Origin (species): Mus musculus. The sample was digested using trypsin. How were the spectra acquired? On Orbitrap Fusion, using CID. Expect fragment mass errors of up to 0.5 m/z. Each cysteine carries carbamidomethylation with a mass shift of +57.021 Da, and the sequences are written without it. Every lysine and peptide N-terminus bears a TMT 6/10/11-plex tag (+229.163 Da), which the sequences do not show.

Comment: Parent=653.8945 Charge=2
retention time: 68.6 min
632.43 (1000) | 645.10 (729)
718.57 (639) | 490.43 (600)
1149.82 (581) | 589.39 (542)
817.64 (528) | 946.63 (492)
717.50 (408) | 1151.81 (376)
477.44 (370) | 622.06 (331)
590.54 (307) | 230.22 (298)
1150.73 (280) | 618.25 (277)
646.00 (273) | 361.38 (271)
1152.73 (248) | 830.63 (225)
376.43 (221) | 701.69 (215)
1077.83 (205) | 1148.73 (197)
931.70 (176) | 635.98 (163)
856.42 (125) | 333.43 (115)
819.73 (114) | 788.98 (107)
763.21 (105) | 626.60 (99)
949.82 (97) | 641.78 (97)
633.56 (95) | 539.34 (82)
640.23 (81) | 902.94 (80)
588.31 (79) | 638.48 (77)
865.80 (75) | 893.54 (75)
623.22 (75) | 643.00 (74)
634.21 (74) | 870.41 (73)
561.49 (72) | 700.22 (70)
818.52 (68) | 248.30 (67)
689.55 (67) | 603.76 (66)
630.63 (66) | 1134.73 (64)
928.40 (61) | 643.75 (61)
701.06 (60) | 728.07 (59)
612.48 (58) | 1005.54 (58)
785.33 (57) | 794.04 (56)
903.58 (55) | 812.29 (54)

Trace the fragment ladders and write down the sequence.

Precursor record: m/z 653.8945 | charge 2+ | neutral mass 1305.774 Da.

The y ions, taken from the C-terminus, build up from water plus a proton (19.018):
y1 376.43: +357.41 = K(+229.16)
y2 477.44: +101.01 = T
y3 590.54: +113.10 = L/I
y4 718.57: +128.03 = Q
y5 817.64: +99.07 = V
y6 946.63: +128.99 = E
From the last y ion to the intact peptide (MH+): 360.15 = M with the terminal +229.16

Reading the b ions from the N-terminus, with a proton (1.007) as the start:
b1 361.38: +360.37 = M with the terminal +229.16
b2 490.43: +129.05 = E
b3 589.39: +98.96 = V
b4 717.50: +128.11 = Q
b5 830.63: +113.13 = L/I
b6 931.70: +101.07 = T
Gap between the last b ion and the whole peptide (MH+, less water): 357.07 = K(+229.16)

The match is the peptide MEVQLTK. Its calculated mass is 1305.773 Da. Telling L from I takes more than these masses.

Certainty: high, 99%
Marked peaks: 333.43 = a1, 361.38 = b1, 376.43 = y1, 477.44 = y2, 490.43 = b2, 561.49 = a3, 589.39 = b3, 590.54 = y3, 645.10 = parent-H2O 2+, 689.55 = a4, 717.50 = b4, 718.57 = y4, 817.64 = y5, 818.52 = y5 iso1, 830.63 = b5, 903.58 = a6, 931.70 = b6, 946.63 = y6